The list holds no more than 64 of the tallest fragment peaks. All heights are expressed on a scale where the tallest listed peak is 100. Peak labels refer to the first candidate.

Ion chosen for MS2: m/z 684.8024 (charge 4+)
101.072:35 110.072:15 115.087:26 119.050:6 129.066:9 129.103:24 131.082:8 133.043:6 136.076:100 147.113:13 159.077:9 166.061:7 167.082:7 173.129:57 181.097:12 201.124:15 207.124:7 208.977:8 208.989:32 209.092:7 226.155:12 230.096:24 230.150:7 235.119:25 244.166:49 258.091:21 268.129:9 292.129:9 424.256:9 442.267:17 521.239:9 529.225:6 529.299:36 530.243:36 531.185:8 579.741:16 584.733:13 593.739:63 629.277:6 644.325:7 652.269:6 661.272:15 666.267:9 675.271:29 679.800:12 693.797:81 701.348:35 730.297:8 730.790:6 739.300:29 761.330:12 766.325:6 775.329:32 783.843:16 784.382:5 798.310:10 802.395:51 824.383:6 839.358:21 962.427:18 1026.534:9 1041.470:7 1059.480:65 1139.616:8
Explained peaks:
- immonium Q, 101.072
- immonium H, 110.072
- y1-H2O, 129.103
- internal TG-CO, 131.082
- immonium C(cam), 133.043
- immonium Y, 136.076
- y1, 147.113
- internal TG, 159.077
- a2, 173.129
- b2, 201.124
- internal PH-CO, 207.124
- y2-H2O, 226.155
- internal PC[+57.0215]-CO, 230.096
- internal PH, 235.119
- y2, 244.166
- internal PC[+57.0215], 258.091
- internal YQ, 292.129
- y4-H2O, 424.256
- y4, 442.267
- y10-H2O²⁺, 521.239
- y5, 529.299
- y10²⁺, 530.243
- internal PC[+57.0215]TGD, 531.185
- b11²⁺, 629.277
- y6, 644.325
- b12²⁺, 693.797
- y7, 701.348
- b13-H2O²⁺, 766.325
- b13²⁺, 775.329
- y8-H2O, 784.382
- internal PHC[+57.0215]EHH, 798.310
- y8, 802.395
- b14²⁺, 839.358
- y9, 962.427
- y10-H2O, 1041.470
- y10, 1059.480
Hits:
#1 SLPHC[+57.0215]EHHTTGEYQPC[+57.0215]TGDSPTPK - 99%
Modifications: carbamidomethylation on C5 and carbamidomethylation on C16
Formula: C114H170N34O41S2
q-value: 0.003

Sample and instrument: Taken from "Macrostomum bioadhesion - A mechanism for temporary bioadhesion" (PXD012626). Sample organism: Macrostomum lignano. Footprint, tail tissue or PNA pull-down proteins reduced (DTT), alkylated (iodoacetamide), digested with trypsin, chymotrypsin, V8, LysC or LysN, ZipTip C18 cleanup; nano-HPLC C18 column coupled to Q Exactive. The proteins were cleaved with trypsin. Spectra were acquired by HCD fragmentation; the instrument was Q Exactive.